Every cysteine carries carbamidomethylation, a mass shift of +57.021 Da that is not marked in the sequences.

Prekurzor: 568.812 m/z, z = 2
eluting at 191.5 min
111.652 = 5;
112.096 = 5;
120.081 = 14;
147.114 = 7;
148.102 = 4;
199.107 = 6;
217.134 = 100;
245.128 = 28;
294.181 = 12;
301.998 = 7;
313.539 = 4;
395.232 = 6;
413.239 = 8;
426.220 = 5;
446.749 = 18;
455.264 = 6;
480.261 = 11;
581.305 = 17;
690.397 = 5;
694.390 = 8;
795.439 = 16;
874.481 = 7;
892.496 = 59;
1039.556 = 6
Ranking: {"PFPTLTWFK": 0.99}
Chemical formula: C59H81N11O12
Share of listed intensity explained: 87%
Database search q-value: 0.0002
Protein: Titin (TTN, Q8WZ42)
Residues: 17071-17079
Peptide ends: one end was not made by the enzyme
Peak identities: 147.11 is y1+; 294.18 is y2+; 480.26 is y3+; 581.31 is y4+; 694.39 is y5+; 795.44 is y6+; 892.50 is y7+; 446.75 is y7++; 1039.56 is y8+; 245.13 is b2+; 874.48 is y7-H2O+; 217.13 is a2+; 199.11 is int PT; 413.24 is int PTLT; 120.08 is Imm-F

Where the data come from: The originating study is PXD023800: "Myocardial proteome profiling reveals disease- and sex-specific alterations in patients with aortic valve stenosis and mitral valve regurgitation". organism=Homo sapiens. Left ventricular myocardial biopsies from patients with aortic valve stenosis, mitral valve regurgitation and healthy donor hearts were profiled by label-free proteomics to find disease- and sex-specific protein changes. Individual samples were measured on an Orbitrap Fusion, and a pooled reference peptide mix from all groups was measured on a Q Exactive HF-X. Conditions of this sample: run type: pooled QC; method: Q Exactive HF-X, label-free data-dependent acquisition, unfractionated. Digestion of the proteins employed trypsin. The spectra were recorded with HCD fragmentation.